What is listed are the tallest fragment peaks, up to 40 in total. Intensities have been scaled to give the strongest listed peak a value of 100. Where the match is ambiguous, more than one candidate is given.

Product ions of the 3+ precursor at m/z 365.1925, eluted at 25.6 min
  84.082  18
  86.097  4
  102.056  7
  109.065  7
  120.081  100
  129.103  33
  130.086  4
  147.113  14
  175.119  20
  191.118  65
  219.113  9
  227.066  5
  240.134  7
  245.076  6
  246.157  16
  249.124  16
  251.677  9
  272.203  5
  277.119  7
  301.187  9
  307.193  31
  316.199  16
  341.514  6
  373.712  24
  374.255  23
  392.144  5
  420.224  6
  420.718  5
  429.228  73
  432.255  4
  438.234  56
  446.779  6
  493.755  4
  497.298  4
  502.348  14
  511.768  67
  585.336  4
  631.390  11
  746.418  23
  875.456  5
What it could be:
- AFEDEKKAR (0.99)
Modified residues: none
Calculated monoisotopic mass: 1092.5564 Da
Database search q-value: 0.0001
Species: Homo sapiens
Neutral mass: 1092.556 Da
Peak annotations: y1 = 175.119 | y2 = 246.157 | y3 = 374.255 | y4 = 502.348 | y4++ = 251.677 | y5 = 631.390 | y5++ = 316.199 | y6 = 746.418 | y6++ = 373.712 | y7 = 875.456 | y7++ = 438.234 | y8++ = 511.768 | y8+++ = 341.514 | b2 = 219.113 | y5-H2O++ = 307.193 | y7-H2O++ = 429.228 | a2 = 191.118 | internal ED-H2O = 227.066 | internal ED = 245.076 | internal FE-CO = 249.124 | internal FE = 277.119 | internal FED = 392.144 | imm K-NH3 = 84.082 | imm E = 102.056 | imm F = 120.081

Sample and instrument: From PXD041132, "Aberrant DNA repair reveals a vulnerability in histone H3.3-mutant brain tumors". The sample was obtained from Homo sapiens. Recorded for this sample: strain: U2OS; material: cells (histone gel bands from total extract). Protease for the digest: trypsin. Fragmentation by HCD; spectra measured on Q Exactive HF.